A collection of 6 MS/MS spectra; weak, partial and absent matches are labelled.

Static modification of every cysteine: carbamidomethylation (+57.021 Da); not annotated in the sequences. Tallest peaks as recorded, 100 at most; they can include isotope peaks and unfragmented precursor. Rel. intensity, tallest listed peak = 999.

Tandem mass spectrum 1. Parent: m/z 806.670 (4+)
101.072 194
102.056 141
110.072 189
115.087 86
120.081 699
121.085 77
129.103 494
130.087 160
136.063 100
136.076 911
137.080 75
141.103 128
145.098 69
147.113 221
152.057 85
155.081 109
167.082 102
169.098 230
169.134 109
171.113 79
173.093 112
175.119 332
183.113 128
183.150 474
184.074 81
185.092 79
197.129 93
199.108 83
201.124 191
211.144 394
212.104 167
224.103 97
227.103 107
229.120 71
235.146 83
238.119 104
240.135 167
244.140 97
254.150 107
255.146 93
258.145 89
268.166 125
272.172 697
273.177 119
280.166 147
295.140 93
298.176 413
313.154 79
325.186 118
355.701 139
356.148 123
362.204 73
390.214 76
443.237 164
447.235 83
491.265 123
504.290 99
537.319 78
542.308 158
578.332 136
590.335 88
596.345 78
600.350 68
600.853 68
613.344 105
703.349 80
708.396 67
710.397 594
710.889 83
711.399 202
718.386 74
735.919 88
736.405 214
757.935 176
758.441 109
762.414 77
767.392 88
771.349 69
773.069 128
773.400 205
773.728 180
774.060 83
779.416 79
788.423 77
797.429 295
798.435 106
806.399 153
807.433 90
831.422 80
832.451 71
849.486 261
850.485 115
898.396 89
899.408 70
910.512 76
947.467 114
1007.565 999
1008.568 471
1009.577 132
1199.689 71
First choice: VAT(ph)PNISALPLS(ph)PGSPGIVTAIPLSPAVGNPR (35%) / VAT(ph)PNISALPLSPGS(ph)PGIVTAIPLSPAVGNPR (30%) / VATPNIS(ph)ALPLS(ph)PGSPGIVTAIPLSPAVGNPR (10%) / VATPNIS(ph)ALPLSPGS(ph)PGIVTAIPLSPAVGNPR (5%)
Neutral mass: 3222.651 Da
Identified fragments (first sequence): 175.119 = y1, 272.172 = y2, 443.237 = y4, 542.308 = y5, 613.344 = y6, 710.397 = y7, 355.701 = y7(2+), 797.429 = y8, 910.512 = y9, 1007.565 = y10, 504.290 = y10(2+), 596.345 = y12(2+), 171.113 = b2, 947.467 = b9, 255.146 = y2-NH3, 779.416 = y8-H2O, 390.214 = y8-H2O(2+), 254.150 = b3-H3PO4, 578.332 = b6-H3PO4, 736.405 = b8-H3PO4, 849.486 = b9-H3PO4, 268.166 = PGI internal, 280.166 = PLS-H2O internal, 298.176 = PLS internal, 325.186 = PNI internal, 273.177 = y2 isotope, 711.399 = y7 isotope, 798.435 = y8 isotope, 850.485 = b9-H3PO4 isotope, 1008.568 = y10 isotope, 1009.577 = y10 2nd isotope

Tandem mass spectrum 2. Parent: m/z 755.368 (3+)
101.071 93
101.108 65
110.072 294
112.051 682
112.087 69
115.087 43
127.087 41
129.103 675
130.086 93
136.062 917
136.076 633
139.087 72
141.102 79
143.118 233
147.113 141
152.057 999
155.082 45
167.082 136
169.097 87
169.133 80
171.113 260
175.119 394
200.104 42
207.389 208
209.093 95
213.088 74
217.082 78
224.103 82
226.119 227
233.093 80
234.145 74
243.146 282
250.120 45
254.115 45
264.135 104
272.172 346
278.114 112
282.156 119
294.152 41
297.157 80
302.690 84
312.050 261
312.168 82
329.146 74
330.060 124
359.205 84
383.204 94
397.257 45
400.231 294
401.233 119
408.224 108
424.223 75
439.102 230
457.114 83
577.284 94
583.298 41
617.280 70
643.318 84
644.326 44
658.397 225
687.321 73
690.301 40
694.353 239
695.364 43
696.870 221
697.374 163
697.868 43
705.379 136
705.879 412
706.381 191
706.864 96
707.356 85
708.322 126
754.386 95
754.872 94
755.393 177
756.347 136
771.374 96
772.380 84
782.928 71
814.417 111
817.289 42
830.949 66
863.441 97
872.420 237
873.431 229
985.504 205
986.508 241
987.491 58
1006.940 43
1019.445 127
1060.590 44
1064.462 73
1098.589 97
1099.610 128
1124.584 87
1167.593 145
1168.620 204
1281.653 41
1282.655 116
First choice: VATTS(ph)PPPHATPVLQHQQM(ox)K (55%) / VATT(ph)SPPPHATPVLQHQQM(ox)K (20%) / VAT(ph)TSPPPHATPVLQHQQM(ox)K (10%)
Protein: Transcription factor (NCU10258, V5IPR6)
Residues: 635-654
Taxon: Neurospora crassa
Neutral mass: 2263.082 Da
Identified fragments (first sequence): 147.113 = y1, 294.152 = y2, 687.321 = y5, 1124.584 = y9, 814.417 = y14(2+), 171.113 = b2, 129.103 = y1-H2O, 130.086 = y1-NH3, 1060.590 = y9-CH4SO, 143.118 = a2, 101.071 = immonium Q, 101.108 = immonium K, 110.072 = immonium H

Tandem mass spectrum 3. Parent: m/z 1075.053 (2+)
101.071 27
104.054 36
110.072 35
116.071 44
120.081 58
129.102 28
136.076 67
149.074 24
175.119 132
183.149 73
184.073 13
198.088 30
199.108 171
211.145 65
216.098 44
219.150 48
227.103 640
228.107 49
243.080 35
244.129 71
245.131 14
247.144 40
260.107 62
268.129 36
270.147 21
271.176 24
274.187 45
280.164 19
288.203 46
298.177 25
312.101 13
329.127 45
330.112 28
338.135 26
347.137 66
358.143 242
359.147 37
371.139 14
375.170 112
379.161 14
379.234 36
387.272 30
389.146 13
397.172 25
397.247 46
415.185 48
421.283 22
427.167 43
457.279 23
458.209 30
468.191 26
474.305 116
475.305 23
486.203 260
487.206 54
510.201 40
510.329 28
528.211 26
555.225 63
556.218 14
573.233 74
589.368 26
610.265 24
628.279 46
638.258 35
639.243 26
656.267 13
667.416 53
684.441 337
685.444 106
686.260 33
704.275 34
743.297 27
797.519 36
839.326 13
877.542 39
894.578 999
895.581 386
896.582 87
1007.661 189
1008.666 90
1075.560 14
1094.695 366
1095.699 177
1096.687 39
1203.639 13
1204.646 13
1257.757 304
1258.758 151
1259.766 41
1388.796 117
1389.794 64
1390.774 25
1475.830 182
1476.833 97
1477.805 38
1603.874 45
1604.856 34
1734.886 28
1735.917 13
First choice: STPEMQSMYSLPLPISVIR (99%)
Monoisotopic mass: 2148.0959 Da
Matched intensity: 83%
Protein: NADH-ubiquinone oxidoreductase 14.8 kDa subunit (nuo14.8, P42114)
Residues: 35-53
Taxon: Neurospora crassa
Neutral mass: 2148.091 Da
Identified fragments: 175.119 = y1, 288.203 = y2, 387.272 = y3, 474.305 = y4, 684.441 = y6, 797.519 = y7, 894.578 = y8, 1007.661 = y9, 1094.695 = y10, 1257.757 = y11, 1388.796 = y12, 1475.830 = y13, 415.185 = b4, 271.176 = y2-NH3, 457.279 = y4-NH3, 667.416 = y6-NH3, 268.129 = b3-H2O, 397.172 = b4-H2O, 528.211 = b5-H2O, 656.267 = b6-H2O, 743.297 = b7-H2O, 183.149 = LP-CO internal, 198.088 = QS-H2O internal, 199.108 = TP internal, 211.145 = LP internal, 216.098 = QS internal, 227.103 = PE internal, 260.107 = MQ internal, 280.164 = SLP-H2O internal, 298.177 = SLP internal, 329.127 = MQS-H2O internal, 347.137 = MQS internal, 358.143 = PEM internal, 371.139 = EMQ-H2O internal, 389.146 = EMQ internal, 397.247 = PISV internal, 421.283 = LPLP internal, 486.203 = PEMQ internal, 510.201 = QSMY internal, 510.329 = PISVI internal, 573.233 = PEMQS internal, 704.275 = PEMQSM internal, 101.071 = immonium Q, 104.054 = immonium M, 136.076 = immonium Y, 228.107 = PE internal isotope, 359.147 = PEM internal isotope, 475.305 = y4 isotope, 487.206 = PEMQ internal isotope, 685.444 = y6 isotope, 895.581 = y8 isotope, 896.582 = y8 2nd isotope, 1008.666 = y9 isotope, 1095.699 = y10 isotope, 1258.758 = y11 isotope, 1259.766 = y11 2nd isotope, 1389.794 = y12 isotope, 1476.833 = y13 isotope

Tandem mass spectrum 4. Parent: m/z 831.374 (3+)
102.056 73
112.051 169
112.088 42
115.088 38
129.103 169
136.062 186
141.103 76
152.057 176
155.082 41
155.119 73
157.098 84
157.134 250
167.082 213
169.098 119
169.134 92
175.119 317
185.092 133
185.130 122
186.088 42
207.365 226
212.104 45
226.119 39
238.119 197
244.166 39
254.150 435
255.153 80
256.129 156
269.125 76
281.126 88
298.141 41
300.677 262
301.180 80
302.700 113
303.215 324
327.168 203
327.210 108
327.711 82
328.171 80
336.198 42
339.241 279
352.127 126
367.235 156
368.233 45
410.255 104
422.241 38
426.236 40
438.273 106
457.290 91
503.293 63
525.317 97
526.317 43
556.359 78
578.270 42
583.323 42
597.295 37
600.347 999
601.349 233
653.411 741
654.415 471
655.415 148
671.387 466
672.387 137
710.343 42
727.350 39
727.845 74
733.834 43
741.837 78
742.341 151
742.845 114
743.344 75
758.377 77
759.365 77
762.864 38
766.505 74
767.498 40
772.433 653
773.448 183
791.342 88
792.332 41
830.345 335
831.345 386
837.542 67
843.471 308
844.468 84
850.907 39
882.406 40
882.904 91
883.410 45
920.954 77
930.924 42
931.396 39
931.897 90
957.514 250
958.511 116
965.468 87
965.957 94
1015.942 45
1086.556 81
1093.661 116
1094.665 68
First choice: ALS(ph)LASTKGGSS(ph)DAENATAPAEKR (45%) / ALS(ph)LASTKGGS(ph)SDAENATAPAEKR (25%) / ALS(ph)LAS(ph)TKGGSSDAENATAPAEKR (15%) / ALS(ph)LAST(ph)KGGSSDAENATAPAEKR (15%)
Protein: calcium/calmodulin-dependent protein kinase (camk-1, V5IQT6)
Residues: 346-369
Taxon: Neurospora crassa
Neutral mass: 2491.100 Da
Identified fragments (first sequence): 175.119 = y1, 303.215 = y2, 503.293 = y4, 600.347 = y5, 300.677 = y5(2+), 671.387 = y6, 336.198 = y6(2+), 772.433 = y7, 843.471 = y8, 422.241 = y8(2+), 957.514 = y9, 1086.556 = y10, 792.332 = y15(2+), 185.130 = b2, 352.127 = b3, 583.323 = y5-NH3, 965.468 = y20-H3PO4(2+), 254.150 = b3-H3PO4, 367.235 = b4-H3PO4, 438.273 = b5-H3PO4, 157.134 = a2, 141.103 = AP-CO internal, 169.098 = AP internal, 186.088 = NA internal, 298.141 = PAE internal, 426.236 = PAEK internal, 102.056 = immonium E, 112.088 = immonium R-NH3, 255.153 = b3-H3PO4 isotope, 301.180 = y5(2+) isotope, 601.349 = y5 isotope, 672.387 = y6 isotope, 844.468 = y8 isotope, 958.511 = y9 isotope

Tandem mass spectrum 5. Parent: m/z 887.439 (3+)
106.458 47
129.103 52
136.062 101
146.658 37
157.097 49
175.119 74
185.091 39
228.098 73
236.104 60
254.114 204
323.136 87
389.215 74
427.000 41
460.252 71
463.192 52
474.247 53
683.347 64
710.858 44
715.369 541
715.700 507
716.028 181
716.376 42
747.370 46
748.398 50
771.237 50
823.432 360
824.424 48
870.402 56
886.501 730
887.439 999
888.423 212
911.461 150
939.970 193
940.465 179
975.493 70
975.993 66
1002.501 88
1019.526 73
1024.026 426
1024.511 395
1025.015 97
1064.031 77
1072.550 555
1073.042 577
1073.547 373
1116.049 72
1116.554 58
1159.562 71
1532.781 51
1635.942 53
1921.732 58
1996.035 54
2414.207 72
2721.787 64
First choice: ASSPSSPPAGGSTGVSSARPSSPPPPGGAR (90%)
Monoisotopic mass: 2659.2950 Da
Matched intensity: 40%
Protein: Uncharacterized protein (NCU08379, Q7SGN7)
Residues: 6-35
Taxon: Neurospora crassa
Neutral mass: 2659.295 Da
Identified fragments: 175.119 = y1, 748.398 = y8, 1019.526 = y11, 710.858 = y15(2+), 911.461 = y20(2+), 939.970 = y21(2+), 975.493 = y22(2+), 1024.026 = y23(2+), 1072.550 = y24(2+), 1116.049 = y25(2+), 1159.562 = y26(2+), 1002.501 = y11-NH3, 1064.031 = y24-NH3(2+), 228.098 = b3-H2O, 887.439 = precursor(3+), 129.103 = GV-CO internal, 157.097 = GV internal, 185.091 = SP internal, 389.215 = PPPP internal, 940.465 = y21(2+) isotope, 975.993 = y22(2+) isotope, 1116.554 = y25(2+) isotope

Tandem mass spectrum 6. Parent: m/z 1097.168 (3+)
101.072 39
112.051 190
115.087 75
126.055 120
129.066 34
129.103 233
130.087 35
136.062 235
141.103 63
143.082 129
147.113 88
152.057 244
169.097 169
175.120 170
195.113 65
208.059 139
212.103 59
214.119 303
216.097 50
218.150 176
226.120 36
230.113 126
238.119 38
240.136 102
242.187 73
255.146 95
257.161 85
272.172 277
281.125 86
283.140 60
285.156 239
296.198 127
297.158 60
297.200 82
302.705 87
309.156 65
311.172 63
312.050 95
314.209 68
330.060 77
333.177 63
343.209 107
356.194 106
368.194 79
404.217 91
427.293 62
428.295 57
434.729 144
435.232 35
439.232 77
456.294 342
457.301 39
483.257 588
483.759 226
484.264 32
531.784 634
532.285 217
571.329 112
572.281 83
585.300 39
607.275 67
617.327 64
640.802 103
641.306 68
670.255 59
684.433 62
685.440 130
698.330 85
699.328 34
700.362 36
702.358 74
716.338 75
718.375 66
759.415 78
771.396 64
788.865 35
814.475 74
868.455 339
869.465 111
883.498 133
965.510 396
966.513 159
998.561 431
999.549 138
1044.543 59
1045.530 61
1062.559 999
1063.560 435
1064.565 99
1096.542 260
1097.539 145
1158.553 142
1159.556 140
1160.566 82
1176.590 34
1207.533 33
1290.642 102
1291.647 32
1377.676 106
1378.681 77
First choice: AAAAATQMSSKPDNSTAT(ph)QSGGNPPPAEDLAPR (30%) / AAAAATQMSSKPDNS(ph)TATQSGGNPPPAEDLAPR (20%) / AAAAATQMSS(ph)KPDNSTATQSGGNPPPAEDLAPR (20%) / AAAAATQMSSKPDNST(ph)ATQSGGNPPPAEDLAPR (15%)
Protein: Cytosolic regulator Pianissimo (NCU07854, Q7SBV4)
Residues: 1238-1270
Taxon: Neurospora crassa
Neutral mass: 3288.482 Da
Identified fragments (first sequence): 175.120 = y1, 272.172 = y2, 343.209 = y3, 456.294 = y4, 700.362 = y6, 771.396 = y7, 868.455 = y8, 434.729 = y8(2+), 965.510 = y9, 483.257 = y9(2+), 1062.559 = y10, 531.784 = y10(2+), 1176.590 = y11, 1290.642 = y13, 1377.676 = y14, 143.082 = b2, 214.119 = b3, 285.156 = b4, 356.194 = b5, 585.300 = b7, 716.338 = b8, 255.146 = y2-NH3, 1044.543 = y10-H2O, 1045.530 = y10-NH3, 439.232 = b6-H2O, 698.330 = b8-H2O, 607.275 = b13-NH3(2+), 115.087 = a2, 257.161 = a4, 141.103 = PA-CO internal, 169.097 = PA internal, 195.113 = PP internal, 212.103 = NP internal, 216.097 = QS internal, 230.113 = TQ internal, 309.156 = NPP internal, 101.072 = immonium Q, 435.232 = y8(2+) isotope, 457.301 = y4 isotope, 483.759 = y9(2+) isotope, 484.264 = y9(2+) 2nd isotope, 532.285 = y10(2+) isotope, 699.328 = b8-H2O isotope, 869.465 = y8 isotope, 966.513 = y9 isotope, 1063.560 = y10 isotope, 1064.565 = y10 2nd isotope, 1291.647 = y13 isotope, 1378.681 = y14 isotope

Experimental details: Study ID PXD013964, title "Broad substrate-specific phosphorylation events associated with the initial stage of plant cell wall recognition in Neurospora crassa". Taxonomy: Neurospora crassa. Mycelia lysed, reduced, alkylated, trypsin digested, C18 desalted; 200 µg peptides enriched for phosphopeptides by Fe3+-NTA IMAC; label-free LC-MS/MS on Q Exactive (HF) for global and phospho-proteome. Enzyme used for proteolysis: trypsin.